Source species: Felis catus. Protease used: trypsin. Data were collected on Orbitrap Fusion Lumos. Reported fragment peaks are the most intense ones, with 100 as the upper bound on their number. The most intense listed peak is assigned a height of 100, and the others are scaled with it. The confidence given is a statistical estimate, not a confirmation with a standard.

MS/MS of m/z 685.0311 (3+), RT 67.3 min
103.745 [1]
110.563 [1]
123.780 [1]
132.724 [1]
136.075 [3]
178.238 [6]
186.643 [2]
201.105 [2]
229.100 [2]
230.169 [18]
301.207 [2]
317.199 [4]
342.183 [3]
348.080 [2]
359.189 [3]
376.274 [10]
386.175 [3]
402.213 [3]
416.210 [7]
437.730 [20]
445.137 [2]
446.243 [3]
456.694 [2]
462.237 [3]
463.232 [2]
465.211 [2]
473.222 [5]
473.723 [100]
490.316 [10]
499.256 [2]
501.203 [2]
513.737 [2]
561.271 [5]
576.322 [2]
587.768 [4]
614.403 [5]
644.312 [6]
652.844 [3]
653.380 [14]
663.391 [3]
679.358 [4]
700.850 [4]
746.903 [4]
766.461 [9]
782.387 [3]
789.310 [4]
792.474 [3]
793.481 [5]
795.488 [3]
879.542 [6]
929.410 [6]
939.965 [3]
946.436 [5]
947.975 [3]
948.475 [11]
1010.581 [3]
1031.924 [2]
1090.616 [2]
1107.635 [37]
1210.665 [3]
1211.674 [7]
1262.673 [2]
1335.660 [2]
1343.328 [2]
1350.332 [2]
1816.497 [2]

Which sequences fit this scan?
- [+229.1629]-SEDRNDPMLLYNK[+229.1629] | confident

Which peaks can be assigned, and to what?
376.274: y1+
490.316: y2+
653.380: y3+
766.461: y4+
879.542: y5+
1010.581: y6+
1107.635: y7+
746.903: y10++
317.199: b1+
446.243: b2+
561.271: b3+
359.189: b4++
416.210: b5++
946.436: b6+
473.723: b6++
587.768: b8++
644.312: b9++
700.850: b10++
782.387: b11++
1090.616: y7-NH3+
929.410: b6-NH3+
465.211: b6-NH3++
513.737: b7-NH3++
679.358: precursor-NH3+++
201.105: internal PM-CO
229.100: internal PM
342.183: internal PML
386.175: internal DRN
501.203: internal DRND
136.075: imm. Y
230.169: cleaved tag

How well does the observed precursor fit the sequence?
That is an error of 0.0 ppm, since the calculated m/z is 685.0311.